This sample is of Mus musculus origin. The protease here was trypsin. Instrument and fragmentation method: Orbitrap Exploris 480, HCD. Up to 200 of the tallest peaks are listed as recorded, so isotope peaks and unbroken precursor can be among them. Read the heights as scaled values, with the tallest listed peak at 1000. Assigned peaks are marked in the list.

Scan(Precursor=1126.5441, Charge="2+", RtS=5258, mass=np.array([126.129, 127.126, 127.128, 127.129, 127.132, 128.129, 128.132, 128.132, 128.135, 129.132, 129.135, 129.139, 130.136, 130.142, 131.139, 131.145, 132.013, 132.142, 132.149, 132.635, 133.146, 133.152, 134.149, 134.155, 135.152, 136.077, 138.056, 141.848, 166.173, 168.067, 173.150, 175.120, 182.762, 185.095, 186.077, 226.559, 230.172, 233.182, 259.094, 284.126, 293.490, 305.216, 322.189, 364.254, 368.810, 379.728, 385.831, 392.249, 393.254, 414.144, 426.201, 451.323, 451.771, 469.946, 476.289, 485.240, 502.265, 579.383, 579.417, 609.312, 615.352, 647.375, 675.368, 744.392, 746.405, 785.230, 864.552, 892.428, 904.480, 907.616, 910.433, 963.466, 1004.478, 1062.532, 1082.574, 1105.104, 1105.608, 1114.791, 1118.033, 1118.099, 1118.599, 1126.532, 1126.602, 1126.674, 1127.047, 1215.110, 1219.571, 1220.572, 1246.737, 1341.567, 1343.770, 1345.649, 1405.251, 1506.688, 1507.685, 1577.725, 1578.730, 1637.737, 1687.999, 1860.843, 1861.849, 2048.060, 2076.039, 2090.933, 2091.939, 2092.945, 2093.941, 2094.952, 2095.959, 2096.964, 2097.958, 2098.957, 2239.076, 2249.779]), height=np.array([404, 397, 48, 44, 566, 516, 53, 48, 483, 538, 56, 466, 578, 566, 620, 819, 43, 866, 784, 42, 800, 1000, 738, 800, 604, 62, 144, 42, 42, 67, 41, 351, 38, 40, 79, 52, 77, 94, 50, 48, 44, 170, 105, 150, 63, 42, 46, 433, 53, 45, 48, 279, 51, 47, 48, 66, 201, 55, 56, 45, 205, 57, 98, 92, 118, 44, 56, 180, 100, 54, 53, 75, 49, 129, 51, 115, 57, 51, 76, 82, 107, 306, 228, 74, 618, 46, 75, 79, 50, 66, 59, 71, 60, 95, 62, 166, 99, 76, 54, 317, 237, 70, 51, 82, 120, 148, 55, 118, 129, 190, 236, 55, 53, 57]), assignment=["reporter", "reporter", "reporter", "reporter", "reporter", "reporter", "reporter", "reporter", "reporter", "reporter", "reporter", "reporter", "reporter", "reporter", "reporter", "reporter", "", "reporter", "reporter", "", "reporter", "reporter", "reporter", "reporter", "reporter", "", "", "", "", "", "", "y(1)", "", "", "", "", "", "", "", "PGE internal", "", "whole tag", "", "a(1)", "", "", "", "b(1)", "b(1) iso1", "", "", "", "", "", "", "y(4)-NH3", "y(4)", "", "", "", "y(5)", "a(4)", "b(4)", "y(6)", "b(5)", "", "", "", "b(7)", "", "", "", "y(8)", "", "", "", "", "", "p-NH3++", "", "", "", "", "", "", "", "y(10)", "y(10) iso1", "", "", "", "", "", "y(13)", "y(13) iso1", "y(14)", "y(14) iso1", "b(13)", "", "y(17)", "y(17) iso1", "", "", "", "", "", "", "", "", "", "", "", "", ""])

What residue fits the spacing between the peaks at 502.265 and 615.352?
The distance between the peaks is 113.087, which fits the residue mass of leucine or isoleucine (L/I), 113.084.

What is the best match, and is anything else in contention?
(+304.21)-SPGEAGTESQMEELPTER (high)

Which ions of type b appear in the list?
b1, b4, b5, b7 and b13.

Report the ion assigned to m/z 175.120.
The peak at m/z 175.120 is the ion y(1), which here means the last residue (R), charge 1+.

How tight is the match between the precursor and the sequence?
m/z (calc) = 1126.5372; error = +6.1 ppm.